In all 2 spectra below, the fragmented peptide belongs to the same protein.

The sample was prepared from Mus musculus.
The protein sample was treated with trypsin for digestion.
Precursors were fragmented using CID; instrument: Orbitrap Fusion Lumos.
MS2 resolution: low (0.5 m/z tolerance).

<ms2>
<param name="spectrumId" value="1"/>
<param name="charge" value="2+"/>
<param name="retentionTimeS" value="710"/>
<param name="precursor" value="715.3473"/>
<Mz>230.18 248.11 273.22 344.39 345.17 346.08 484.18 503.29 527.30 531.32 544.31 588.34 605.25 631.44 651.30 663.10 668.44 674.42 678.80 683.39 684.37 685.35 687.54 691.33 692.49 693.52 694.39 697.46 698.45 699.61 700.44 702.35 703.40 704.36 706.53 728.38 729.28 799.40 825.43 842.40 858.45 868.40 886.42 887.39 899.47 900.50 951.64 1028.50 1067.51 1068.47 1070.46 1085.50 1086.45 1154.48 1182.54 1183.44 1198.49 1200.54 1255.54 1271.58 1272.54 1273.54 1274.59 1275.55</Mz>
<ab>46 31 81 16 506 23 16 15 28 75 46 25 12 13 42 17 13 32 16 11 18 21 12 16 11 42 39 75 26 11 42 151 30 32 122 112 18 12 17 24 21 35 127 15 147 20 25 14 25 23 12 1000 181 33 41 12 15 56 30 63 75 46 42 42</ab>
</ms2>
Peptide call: (+229.16)-DGEGNPSPSQGR
How sure: 99%
Assigned peaks: 345.17 b1, 503.29 a3, 527.30 y5-NH3, 531.32 b3, 544.31 y5, 588.34 b4, 674.42 a5, 684.37 b5-H2O, 685.35 b5-NH3, 702.35 b5, 703.40 b5 M+1, 706.53 precursor-H2O(2+), 728.38 y7, 729.28 y7 M+1, 799.40 b6, 842.40 y8, 858.45 a7, 868.40 b7-H2O, 886.42 b7, 887.39 b7 M+1, 899.47 y9, 900.50 y9 M+1, 1067.51 y11-H2O, 1085.50 y11, 1086.45 y11 M+1, 1255.54 b11

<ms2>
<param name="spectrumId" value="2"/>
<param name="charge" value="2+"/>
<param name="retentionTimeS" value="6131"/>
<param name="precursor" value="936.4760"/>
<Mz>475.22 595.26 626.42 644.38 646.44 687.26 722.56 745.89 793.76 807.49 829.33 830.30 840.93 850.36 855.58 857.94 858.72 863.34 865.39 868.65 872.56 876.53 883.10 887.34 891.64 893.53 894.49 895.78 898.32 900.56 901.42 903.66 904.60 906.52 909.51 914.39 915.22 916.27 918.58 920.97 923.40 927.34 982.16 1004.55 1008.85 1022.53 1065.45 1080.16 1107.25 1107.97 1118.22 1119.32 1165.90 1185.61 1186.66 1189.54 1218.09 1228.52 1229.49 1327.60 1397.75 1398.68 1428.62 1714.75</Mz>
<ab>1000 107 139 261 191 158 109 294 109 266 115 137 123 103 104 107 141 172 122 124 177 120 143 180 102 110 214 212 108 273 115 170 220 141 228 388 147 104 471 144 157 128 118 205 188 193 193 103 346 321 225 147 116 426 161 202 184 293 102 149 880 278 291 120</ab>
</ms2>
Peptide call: (+229.16)-TITVYSQYPDGEGGR
How sure: 90%
Assigned peaks: 475.22 y5, 626.42 b4-H2O, 644.38 b4, 687.26 y7, 807.49 b5, 850.36 y8, 876.53 b6-H2O, 894.49 b6, 927.34 precursor-H2O(2+), 1004.55 b7-H2O, 1022.53 b7, 1065.45 y10, 1185.61 b8, 1186.66 b8 M+1, 1228.52 y11, 1229.49 y11 M+1, 1327.60 y12, 1397.75 b10, 1398.68 b10 M+1, 1428.62 y13

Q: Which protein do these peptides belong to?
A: Collagen alpha-1(XII) chain (Col12a1, Q60847).